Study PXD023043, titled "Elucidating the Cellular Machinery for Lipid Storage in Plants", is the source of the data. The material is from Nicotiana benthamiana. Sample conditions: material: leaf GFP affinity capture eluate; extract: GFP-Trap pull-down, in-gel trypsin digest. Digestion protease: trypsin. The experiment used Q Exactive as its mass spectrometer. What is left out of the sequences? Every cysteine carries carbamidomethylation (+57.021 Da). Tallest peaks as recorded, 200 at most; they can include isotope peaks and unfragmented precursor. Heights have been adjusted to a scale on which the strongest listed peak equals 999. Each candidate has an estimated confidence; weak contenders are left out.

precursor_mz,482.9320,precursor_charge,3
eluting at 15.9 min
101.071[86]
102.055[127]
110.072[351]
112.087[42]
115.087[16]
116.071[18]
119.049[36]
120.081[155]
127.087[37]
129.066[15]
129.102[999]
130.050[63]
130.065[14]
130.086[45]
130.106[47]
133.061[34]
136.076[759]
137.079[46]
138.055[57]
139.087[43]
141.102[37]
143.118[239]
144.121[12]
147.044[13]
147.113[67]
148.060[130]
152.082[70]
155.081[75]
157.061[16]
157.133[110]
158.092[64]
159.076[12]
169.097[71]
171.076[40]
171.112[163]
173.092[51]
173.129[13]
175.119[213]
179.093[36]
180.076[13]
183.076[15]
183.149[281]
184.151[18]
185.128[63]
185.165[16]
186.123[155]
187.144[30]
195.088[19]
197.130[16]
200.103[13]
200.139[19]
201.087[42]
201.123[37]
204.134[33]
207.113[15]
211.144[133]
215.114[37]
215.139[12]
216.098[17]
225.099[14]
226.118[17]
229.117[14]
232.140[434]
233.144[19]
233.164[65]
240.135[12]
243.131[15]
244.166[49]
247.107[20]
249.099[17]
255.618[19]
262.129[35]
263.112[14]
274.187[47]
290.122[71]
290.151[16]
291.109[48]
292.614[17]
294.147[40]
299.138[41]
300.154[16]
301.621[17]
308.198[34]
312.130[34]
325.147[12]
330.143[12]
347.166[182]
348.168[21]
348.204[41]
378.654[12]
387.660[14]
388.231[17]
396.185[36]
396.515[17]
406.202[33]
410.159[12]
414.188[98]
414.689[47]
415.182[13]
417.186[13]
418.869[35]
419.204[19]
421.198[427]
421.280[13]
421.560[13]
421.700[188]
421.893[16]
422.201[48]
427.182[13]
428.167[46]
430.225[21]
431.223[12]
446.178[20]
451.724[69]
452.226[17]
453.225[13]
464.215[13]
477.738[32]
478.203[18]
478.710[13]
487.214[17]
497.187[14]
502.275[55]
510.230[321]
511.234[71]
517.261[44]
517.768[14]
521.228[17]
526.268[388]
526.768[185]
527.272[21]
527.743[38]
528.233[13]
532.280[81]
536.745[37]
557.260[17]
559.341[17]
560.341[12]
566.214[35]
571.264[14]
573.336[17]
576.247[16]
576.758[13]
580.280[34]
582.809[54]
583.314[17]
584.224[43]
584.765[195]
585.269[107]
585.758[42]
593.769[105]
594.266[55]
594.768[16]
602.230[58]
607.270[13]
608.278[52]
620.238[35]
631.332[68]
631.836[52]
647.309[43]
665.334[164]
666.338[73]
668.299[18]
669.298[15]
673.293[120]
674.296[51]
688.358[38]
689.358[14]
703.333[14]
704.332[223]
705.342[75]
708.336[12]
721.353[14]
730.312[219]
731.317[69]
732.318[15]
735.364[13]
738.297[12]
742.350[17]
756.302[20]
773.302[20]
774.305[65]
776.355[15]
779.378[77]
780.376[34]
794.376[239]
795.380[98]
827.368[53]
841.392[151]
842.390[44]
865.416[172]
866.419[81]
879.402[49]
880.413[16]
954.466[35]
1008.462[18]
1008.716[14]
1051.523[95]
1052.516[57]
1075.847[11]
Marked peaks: 110.072 immonium H, 112.087 immonium R-NH3, 158.092 y1-NH3, 169.097 b2-NH3, 175.119 y1, 186.123 b2, 274.187 y2, 308.198 int PLP, 348.204 int PIH, 388.231 y3, 421.198 y8 2+, 421.280 int PLPI, 421.700 y8 2+ iso1, 422.201 y8 2+ iso2, 477.738 y9 2+, 517.261 y10-H2O 2+, 517.768 y10-H2O 2+ iso1, 526.268 y10 2+, 526.768 y10 2+ iso1, 527.272 y10 2+ iso2, 532.280 y5, 582.809 y11 2+, 583.314 y11 2+ iso1, 631.332 y12 2+, 631.836 y12 2+ iso1, 647.309 y6, 704.332 y7, 841.392 y8, 842.390 y8 iso1, 954.466 y9, 1051.523 y10
Best hit: GKPLPIHGDGSNVR [confident, 99%]
Modifications: none
Monoisotopic mass: 1445.7739 Da
Matched intensity: 25%
Cleavages seen: 11 of 13
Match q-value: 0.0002
Observed mass: 1445.774 Da
Order not shown by the fragments: G1-K2, G10-S11